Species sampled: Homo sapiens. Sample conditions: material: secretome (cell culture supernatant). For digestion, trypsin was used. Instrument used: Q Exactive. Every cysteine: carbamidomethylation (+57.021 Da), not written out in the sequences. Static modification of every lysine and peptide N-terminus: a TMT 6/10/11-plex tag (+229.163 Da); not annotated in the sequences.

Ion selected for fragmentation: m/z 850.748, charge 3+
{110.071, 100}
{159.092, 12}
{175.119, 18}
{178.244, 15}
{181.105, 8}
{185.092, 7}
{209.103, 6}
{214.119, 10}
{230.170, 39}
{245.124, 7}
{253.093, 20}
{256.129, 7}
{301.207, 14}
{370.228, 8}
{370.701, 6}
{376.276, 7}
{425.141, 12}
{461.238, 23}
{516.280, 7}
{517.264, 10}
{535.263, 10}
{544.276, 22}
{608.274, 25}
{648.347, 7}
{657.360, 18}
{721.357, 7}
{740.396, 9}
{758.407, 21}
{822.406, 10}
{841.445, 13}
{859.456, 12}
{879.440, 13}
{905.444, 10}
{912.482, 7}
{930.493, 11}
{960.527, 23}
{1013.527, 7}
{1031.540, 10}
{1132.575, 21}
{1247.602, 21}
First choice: ACM(ox)LTTATAHDGDVNVISWSR
Match confidence: almost certain, 99%
Other possibilities: -
Formula: C104[13C]4H173N30[15N]O36S2; Calculated monoisotopic mass: 2549.2205 Da; Matched intensity: 80%; Backbone bonds with an ion: 11 of 20; Measured neutral mass: 2549.222 Da
Identified fragments: 110.071 -> imm H, 159.092 -> imm W, 175.119 -> y1, 209.103 -> internal AH, 214.119 -> internal VN, 230.170 -> intact tag, 245.124 -> y2-17, 253.093 -> internal HD, 301.207 -> b1, 425.141 -> internal HDGD, 461.238 -> b2, 535.263 -> y4, 544.276 -> b3-64, 608.274 -> b3, 648.347 -> y5, 657.360 -> b4-64, 721.357 -> b4, 758.407 -> b5-64, 822.406 -> b5, 859.456 -> b6-64, 905.444 -> b6-18, 930.493 -> b7-64, 960.527 -> y8, 1031.540 -> b8-64, 1132.575 -> y10, 1247.602 -> y11